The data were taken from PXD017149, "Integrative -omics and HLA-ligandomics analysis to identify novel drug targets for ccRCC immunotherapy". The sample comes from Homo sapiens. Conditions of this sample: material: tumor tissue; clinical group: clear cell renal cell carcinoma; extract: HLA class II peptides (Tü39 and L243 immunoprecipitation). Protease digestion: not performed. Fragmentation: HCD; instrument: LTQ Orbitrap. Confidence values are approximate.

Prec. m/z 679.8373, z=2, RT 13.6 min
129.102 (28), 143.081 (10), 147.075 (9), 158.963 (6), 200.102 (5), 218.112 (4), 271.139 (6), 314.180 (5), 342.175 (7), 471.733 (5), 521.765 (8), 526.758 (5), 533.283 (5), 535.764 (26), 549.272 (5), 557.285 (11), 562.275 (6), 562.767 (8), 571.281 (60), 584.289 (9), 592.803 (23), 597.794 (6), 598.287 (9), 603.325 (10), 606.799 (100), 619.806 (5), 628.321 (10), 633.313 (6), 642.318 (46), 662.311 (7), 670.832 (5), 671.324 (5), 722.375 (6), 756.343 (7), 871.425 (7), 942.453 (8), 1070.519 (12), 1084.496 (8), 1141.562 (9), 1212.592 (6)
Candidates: {"KTNMKHMAGAAAAG": "very high"}
Mods: none
Chemical formula: C55H95N19O17S2
Calculated monoisotopic mass: 1357.6595 Da
Matched intensity: 74%
Cleavages seen: 7 of 13
Assignments:
- int AA, 143.081
- y(2), 147.075
- y(3)-18, 200.102
- y(3), 218.112
- y(4)-18, 271.139
- b(8)^2, 471.733
- b(10)-18^2, 526.758
- b(10)^2, 535.764
- b(11)-18^2, 562.275
- b(11)-17^2, 562.767
- b(11)^2, 571.281
- b(12)-18^2, 597.794
- b(12)-17^2, 598.287
- b(5), 603.325
- b(12)^2, 606.799
- b(13)-18^2, 633.313
- b(13)^2, 642.318
- prec-18^2, 670.832
- prec-17^2, 671.324
- b(6)-18, 722.375
- y(9), 756.343
- b(7), 871.425
- b(8), 942.453
- b(10), 1070.519
- b(11), 1141.562
- b(12), 1212.592